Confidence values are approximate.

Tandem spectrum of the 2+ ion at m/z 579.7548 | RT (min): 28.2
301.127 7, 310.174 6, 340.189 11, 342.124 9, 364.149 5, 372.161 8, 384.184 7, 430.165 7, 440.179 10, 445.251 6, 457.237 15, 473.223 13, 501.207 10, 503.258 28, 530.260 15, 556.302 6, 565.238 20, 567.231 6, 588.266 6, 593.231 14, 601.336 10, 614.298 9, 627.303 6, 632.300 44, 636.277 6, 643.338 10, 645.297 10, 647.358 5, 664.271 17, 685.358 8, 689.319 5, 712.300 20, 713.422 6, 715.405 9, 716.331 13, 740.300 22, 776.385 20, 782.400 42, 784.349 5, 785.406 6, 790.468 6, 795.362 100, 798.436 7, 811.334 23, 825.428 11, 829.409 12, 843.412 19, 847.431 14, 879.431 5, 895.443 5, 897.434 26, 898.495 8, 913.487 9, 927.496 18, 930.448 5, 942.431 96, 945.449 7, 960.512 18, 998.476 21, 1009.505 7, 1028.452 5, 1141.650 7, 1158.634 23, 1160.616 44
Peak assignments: 364.15 -> b3; 372.16 -> internal YHA; 430.17 -> internal EYH; 440.18 -> internal EFY; 501.21 -> internal EYHA; 503.26 -> y4; 593.23 -> internal YEYH; 632.30 -> y5; 795.36 -> y6; 942.43 -> y7
Candidate peptides:
#1 SEFYEYHAL | high, 99%
Modifications: none; Elemental formula: C55H71N11O17; Monoisotopic mass: 1157.5029 Da; Backbone bonds with an ion: 4 of 8; Observed mass: 1157.495 Da

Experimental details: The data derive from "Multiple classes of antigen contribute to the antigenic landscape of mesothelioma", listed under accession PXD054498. Sampled organism(s): Homo sapiens. Sample conditions: material: pleural effusion cells; clinical group: epithelioid malignant pleural mesothelioma; extract: HLA class I peptides (W6/32 immunoprecipitation). There was no protease digestion in this experiment. The mass spectrometer was Bruker Daltonics timsTOF series.